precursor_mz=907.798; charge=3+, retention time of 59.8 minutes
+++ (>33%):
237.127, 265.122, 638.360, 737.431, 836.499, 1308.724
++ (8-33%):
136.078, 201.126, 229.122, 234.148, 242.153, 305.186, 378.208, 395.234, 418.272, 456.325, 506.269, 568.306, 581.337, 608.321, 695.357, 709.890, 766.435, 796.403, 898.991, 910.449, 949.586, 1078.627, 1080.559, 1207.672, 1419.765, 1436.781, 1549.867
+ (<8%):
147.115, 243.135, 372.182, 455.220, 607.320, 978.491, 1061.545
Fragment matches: {"608.321": "y_5", "695.357": "y_6 +S", "796.403": "y_7 +T", "910.449": "y_8 +N", "1080.559": "y_10 +GL", "1061.545": "y_18++", "229.122": "b_2 +EV", "201.126": "a_2", "136.078": "imm Y"}
Assignment: EVLEEWINHIQSYGLNTSGYVNR
Assignment confidence: high, 90%
Could also be: none
Theoretical neutral mass: 2720.3194 Da
Bond coverage: 7 of 22
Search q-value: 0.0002
Neutral mass: 2720.372 Da
Order taken from the database: E1-V2, L3-E5, W6-Y13, G14-L15, G19-R23
Probable co-eluting peptide: TYLQTEEIVVGYIASK, charge 2, m/z 907.50; its peaks: y_1 147.115, y_2 234.148, b_2 265.122, y_3 305.186, b_3 378.208, y_4 418.272, b_4 506.269, y_5 581.337, b_5 607.320, y_6 638.360, y_7 737.431, y_8 836.499, y_9 949.586, b_8 978.491, y_10 1078.627, y_11 1207.672, y_12 1308.724, y_13 1436.781, y_14 1549.867

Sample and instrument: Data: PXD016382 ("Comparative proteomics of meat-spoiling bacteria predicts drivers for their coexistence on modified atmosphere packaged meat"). Conditions of this sample: material: bacterial cells; medium: meat simulation medium; time: exponential growth phase. Proteolysis: trypsin. Measured on Q Exactive HF-X (HCD).